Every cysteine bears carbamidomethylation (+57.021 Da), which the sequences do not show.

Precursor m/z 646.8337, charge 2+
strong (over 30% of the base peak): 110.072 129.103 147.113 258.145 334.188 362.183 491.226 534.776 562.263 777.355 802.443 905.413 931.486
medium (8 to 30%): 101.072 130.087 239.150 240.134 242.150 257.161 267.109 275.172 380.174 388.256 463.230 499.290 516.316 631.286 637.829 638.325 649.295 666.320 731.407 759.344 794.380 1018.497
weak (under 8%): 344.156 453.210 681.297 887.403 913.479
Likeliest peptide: (pyro)-QLHEASQQLQK (0.99)
PTMs: cyclisation to pyroglutamate on the N-terminus; Elemental formula: C55H89N17O19; Calculated monoisotopic mass: 1291.6521 Da; Precursor error: +0.6 ppm; Matched intensity: 95%; Cleavages seen: 9 of 10; Order taken from the database: Q1-L2
What each peak is:
- 101.07: imm Q
- 110.07: imm H
- 129.10: y1-H2O
- 130.09: y1-NH3
- 147.11: y1
- 242.15: QL internal
- 257.16: y2-H2O
- 258.15: y2-NH3
- 267.11: HE internal
- 275.17: y2
- 334.19: a3
- 344.16: SQQ internal
- 362.18: b3
- 380.17: b7-H2O 2+
- 388.26: y3
- 453.21: b8 2+
- 463.23: a4
- 491.23: b4
- 499.29: y4-NH3
- 516.32: y4
- 534.78: y9 2+
- 562.26: b5
- 631.29: b6-H2O
- 637.83: parent-H2O 2+
- 638.33: parent-NH3 2+
- 649.30: b6
- 731.41: y6
- 759.34: b7-H2O
- 777.36: b7
- 802.44: y7
- 887.40: b8-H2O
- 905.41: b8
- 913.48: y8-H2O
- 931.49: y8
- 1018.50: b9

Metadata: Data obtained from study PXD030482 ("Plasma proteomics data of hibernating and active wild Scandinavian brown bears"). Material from Ursus arctos arctos was analysed. Digest: trypsin. For these measurements the instrument was Q Exactive HF and fragmentation was done by HCD.